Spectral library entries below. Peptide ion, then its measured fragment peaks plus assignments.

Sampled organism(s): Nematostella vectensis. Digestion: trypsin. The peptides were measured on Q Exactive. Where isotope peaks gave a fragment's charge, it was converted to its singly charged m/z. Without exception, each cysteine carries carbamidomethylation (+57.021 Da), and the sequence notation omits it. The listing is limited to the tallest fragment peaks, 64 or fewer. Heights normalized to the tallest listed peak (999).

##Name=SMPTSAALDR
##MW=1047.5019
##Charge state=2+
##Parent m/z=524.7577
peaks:
74.061 : 50 [T immonium]; 84.045 : 97
84.081 : 207; 86.097 : 420 [L/I immonium]
87.056 : 78; 88.040 : 31 [D immonium]
101.071 : 70; 102.055 : 62
104.053 : 89 [M immonium]; 110.072 : 227
120.081 : 665; 129.066 : 27
129.102 : 400; 130.086 : 87
131.082 : 95; 133.043 : 35
136.076 : 140; 143.082 : 380
143.118 : 107; 147.113 : 155
156.077 : 27; 159.076 : 87
171.076 : 28; 171.113 : 167
173.129 : 49; 175.119 : 216 [y1]
177.102 : 38; 181.097 : 54
187.108 : 70; 191.085 : 292 [a2]
199.108 : 152; 201.123 : 54
203.121 : 27; 205.097 : 64
214.155 : 29; 219.079 : 78 [b2]
223.155 : 38; 248.160 : 42
251.150 : 38; 260.197 : 31
262.119 : 40; 268.129 : 28
269.106 : 36; 278.153 : 28
365.164 : 28; 379.202 : 37
397.713 : 35; 406.716 : 35 [y8-H2O^2+]
409.230 : 53; 425.214 : 53
474.267 : 50 [y4]; 545.305 : 54 [y5]
556.814 : 37; 614.324 : 38 [y6-H2O]
632.338 : 278 [y6]; 682.346 : 39
729.322 : 38; 733.384 : 195 [y7]
743.368 : 56; 761.437 : 34
830.436 : 999 [y8]; 845.406 : 28
1030.465 : 104; 1048.566 : 61
$$$$
Est. probability: 99%